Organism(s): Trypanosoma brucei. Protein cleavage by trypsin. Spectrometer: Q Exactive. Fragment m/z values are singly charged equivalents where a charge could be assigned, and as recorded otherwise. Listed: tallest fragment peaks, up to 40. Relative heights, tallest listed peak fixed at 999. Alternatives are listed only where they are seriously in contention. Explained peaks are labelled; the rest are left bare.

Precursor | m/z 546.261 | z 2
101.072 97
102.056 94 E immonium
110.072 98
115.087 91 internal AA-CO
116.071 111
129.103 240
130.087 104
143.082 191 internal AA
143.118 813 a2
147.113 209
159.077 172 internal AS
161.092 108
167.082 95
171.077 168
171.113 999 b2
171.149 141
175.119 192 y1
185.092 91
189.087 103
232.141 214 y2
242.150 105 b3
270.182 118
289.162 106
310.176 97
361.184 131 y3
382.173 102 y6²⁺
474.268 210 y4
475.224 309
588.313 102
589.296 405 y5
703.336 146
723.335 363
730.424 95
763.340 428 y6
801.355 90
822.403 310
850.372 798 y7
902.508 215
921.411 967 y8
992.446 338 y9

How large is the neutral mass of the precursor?
By the relation M = (m/z − 1.00728) × 2, M is 1090.507 Da.

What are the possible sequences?
* VAASC(+71.04)DLEGR (0.90)